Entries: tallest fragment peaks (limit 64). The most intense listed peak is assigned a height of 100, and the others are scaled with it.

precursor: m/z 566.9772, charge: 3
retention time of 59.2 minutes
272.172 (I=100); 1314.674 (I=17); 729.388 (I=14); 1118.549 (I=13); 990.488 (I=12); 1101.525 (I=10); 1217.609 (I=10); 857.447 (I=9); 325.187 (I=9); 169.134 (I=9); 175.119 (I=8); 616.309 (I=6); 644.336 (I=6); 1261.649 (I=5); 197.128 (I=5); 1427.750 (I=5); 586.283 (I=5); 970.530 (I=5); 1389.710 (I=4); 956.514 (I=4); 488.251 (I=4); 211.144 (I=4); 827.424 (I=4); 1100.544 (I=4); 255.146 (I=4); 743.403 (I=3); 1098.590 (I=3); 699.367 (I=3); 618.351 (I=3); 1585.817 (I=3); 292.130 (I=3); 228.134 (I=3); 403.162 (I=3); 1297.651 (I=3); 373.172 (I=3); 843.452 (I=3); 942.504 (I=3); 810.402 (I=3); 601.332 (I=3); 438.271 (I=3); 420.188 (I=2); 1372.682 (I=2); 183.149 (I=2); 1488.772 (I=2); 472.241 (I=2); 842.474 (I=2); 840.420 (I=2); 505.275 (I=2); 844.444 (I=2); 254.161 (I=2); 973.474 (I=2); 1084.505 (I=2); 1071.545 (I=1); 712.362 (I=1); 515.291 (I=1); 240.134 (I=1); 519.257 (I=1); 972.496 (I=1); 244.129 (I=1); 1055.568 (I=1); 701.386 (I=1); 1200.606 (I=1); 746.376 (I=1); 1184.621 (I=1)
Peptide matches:
- IPVQYQINVEKDPR	0.99
Formula: C76H123N21O23
Error: -0.2 ppm
Matched intensity: 69%
Backbone bonds with an ion: 12 of 13
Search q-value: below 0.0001
Measured neutral mass: 1697.910 Da
Order not fixed by the main ion series: K11-D12
Fragment assignments: y1 +R 175.119; y2 +P 272.172; y4 +KD 515.291; y5 +E 644.336; y6 +V 743.403; y7 +N 857.447; y8 +I 970.530; y9 +Q 1098.590; y10 +Y 1261.649; y11 +Q 1389.710; y12 +V 1488.772; y13 +P 1585.817; b2 +IP 211.144; b4 +VQ 438.271; b5 +Y 601.332; b6 +Q 729.388; b7 +I 842.474; b8 +N 956.514; b10 +VE 1184.621; b12 +KD 1427.750; y2-18 254.161; y2-17 255.146; y7-17 840.420; y11-17 1372.682; b6-17 712.362; a2 183.149; PV-28 internal 169.134; PV internal 197.128; VQ internal 228.134; KD internal 244.129; QY internal 292.130; PVQ internal 325.187; EKD internal 373.172; QYQ internal 420.188; VEKD internal 472.241; PVQY internal 488.251; VQYQ internal 519.257; PVQYQ internal 616.309

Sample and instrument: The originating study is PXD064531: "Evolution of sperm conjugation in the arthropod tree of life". Experimental condition: organism: Cuerna striata; material: spermatostyles (pooled from several males); extract: SDS-PAGE gel slice, in-gel tryptic digest; fraction: gel slice 2. The protease here was trypsin. Run on Orbitrap Fusion Lumos.